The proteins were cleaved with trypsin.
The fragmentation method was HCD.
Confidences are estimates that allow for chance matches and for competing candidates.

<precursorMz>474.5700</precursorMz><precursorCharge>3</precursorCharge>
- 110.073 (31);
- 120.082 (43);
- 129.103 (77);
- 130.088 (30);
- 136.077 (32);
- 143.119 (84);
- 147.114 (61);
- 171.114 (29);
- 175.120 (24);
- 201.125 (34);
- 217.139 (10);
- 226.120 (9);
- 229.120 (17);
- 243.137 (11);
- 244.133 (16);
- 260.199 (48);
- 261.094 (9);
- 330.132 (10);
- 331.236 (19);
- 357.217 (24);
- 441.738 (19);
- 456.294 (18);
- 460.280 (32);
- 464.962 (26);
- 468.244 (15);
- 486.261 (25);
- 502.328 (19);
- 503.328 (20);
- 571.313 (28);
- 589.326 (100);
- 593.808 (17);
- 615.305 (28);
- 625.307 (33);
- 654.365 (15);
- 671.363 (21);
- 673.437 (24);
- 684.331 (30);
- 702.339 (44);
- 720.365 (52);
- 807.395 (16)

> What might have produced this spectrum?
KDLEESMEEALK, probability 99%

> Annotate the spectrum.
589.326 y5, 129.103 y1-H2O, 147.114 y1, 720.365 y6, 260.199 y2, 702.339 b6, 201.125 int(DL-CO), 460.280 y4, 684.331 b6-H2O, 130.088 y1-NH3, 615.305 b5, 571.313 y5-H2O, 486.261 b4, 357.217 b3, 331.236 y3, 229.120 int(DL), 244.133 b2, 807.395 y7, 468.244 b4-H2O, 243.137 int(LE), 330.132 int(EEA), 261.094 int(ME), 226.120 b2-H2O

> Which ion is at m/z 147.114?
m/z 147.114 is assigned as y1, that is, the last residue (K), charge 1+.

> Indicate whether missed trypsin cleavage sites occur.
1 missed: after K1.

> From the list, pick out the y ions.
y1, y2, y3, y4, y5, y6 and y7.

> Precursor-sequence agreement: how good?
Computed m/z 474.5658, giving +8.9 ppm error.